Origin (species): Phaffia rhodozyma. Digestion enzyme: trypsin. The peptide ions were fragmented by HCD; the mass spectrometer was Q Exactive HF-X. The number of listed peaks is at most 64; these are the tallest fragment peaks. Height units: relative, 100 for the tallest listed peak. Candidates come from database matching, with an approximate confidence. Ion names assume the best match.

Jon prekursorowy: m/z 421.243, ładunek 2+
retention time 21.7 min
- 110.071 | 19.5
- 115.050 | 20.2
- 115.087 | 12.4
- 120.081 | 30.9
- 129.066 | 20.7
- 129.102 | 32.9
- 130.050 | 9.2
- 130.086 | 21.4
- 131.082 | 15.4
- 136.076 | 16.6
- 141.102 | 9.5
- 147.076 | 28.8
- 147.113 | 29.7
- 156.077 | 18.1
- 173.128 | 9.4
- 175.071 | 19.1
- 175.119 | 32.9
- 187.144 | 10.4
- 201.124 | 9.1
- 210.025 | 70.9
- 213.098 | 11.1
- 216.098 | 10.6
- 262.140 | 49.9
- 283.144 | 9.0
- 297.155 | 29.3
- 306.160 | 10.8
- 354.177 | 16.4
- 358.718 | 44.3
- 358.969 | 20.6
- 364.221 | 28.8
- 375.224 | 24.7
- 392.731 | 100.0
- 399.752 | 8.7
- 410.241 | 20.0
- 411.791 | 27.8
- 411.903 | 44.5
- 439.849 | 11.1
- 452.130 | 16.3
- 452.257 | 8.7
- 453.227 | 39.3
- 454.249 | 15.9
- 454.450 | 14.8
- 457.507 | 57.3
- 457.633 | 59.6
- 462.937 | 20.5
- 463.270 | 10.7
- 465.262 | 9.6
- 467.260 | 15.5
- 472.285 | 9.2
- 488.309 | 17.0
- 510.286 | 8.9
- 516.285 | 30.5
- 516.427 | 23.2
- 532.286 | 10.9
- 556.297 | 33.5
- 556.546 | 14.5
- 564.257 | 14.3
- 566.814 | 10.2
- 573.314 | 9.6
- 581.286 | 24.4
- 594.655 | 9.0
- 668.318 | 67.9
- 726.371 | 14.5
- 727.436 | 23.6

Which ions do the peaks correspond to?
147.113 (y1), 262.140 (y2), 375.224 (y3), 392.731 (y8 2+), 129.066 (b2), 297.155 (b4), 410.241 (b5), 467.260 (b6), 129.102 (y1-H2O), 130.086 (y1-NH3)

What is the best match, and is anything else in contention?
GAPALGLDK (confidence 0.99)

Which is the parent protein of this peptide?
Phosphate transporter (A0A0F7SKG0), residues 205 to 213.

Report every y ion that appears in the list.
y1, y2, y3 and y8.